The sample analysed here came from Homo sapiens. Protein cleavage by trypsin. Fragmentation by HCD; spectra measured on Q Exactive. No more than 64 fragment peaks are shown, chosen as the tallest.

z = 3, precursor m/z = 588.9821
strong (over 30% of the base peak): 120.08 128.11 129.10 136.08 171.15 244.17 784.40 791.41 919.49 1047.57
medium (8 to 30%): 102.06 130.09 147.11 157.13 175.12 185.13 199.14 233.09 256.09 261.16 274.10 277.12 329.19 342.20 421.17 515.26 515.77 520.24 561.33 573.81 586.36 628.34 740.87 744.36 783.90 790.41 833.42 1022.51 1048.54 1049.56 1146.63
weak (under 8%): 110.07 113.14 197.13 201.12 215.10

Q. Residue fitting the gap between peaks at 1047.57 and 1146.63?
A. The peaks are 99.06 apart, matching valine (V) with residue mass 99.07.

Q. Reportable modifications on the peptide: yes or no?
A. Negative.

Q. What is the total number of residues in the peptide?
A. It has 16 residues.

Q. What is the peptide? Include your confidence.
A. VVGSEFVQKYLGEGPR (confidence 99%)

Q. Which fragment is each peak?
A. 102.06 -> imm E; 120.08 -> imm F; 136.08 -> imm Y; 171.15 -> a2; 175.12 -> y1; 199.14 -> b2; 256.09 -> int. GSE-H2O; 274.10 -> int. GSE; 277.12 -> int. EF; 329.19 -> y3; 421.17 -> int. GSEF; 515.26 -> y5; 515.77 -> y9-NH3(2+); 573.81 -> y10(2+); 628.34 -> y6; 783.90 -> y14(2+); 784.40 -> y14(2+) isotope; 791.41 -> y7; 833.42 -> y15(2+); 919.49 -> y8; 1047.57 -> y9; 1146.63 -> y10

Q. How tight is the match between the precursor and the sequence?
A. By calculation the m/z is 588.9808, which means an error of +2.2 ppm.

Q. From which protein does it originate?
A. 26S proteasome regulatory subunit 6B (PSMC4, P43686), residues 230 to 245.

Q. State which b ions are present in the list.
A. b2.

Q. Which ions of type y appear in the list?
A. y1, y3, y5, y6, y7, y8, y9, y10, y14 and y15.